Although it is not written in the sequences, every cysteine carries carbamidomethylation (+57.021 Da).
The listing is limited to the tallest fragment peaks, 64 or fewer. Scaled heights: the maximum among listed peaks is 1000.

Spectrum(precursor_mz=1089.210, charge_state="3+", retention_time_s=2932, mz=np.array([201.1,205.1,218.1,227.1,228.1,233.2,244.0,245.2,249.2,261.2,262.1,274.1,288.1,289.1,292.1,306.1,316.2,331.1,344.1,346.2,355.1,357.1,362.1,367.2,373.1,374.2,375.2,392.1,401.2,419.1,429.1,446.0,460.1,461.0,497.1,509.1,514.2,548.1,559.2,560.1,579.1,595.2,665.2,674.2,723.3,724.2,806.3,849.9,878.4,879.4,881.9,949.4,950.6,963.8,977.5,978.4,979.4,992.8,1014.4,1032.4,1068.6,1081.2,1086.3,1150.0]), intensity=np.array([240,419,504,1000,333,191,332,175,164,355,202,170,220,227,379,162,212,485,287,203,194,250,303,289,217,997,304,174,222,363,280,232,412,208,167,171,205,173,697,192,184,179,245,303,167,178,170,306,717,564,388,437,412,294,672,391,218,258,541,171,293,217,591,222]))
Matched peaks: [(227.1, "b2"), (374.2, "b3"), (878.4, "y8"), (559.2, "y5"), (977.5, "y9"), (218.1, "y2"), (331.1, "y3"), (460.1, "y4"), (978.4, "y9 isotope"), (375.2, "b3 isotope"), (674.2, "y6"), (963.8, "y17++"), (201.1, "y2-NH3"), (1150.0, "y20++"), (514.2, "b5-H2O"), (346.2, "a3"), (560.1, "y5 isotope"), (724.2, "y19+++")]
Suggested sequence: LIM(ox)GTSADYKPFEYKEGDNIVGFDVELAK
Reliability: probable
Mods: oxidation on M3
Calculated monoisotopic mass: 3264.5900 Da
Explained intensity: 39%
Observed mass: 3264.608 Da
Residues whose order the peaks leave open: G4-Y9, P11-F12, E13-I20, G22-F23, A28-K29

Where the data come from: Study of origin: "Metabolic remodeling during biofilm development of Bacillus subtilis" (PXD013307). Organism of origin: Bacillus subtilis subsp. subtilis NCIB 3610 = ATCC 6051 = DSM 10. Recorded for this sample: strain: NCIB 3610; material: pellicle biofilm cells; time: 28 h. Proteins were proteolysed with trypsin. Fragmentation method: HCD. Expect fragment mass errors of up to 0.5 m/z.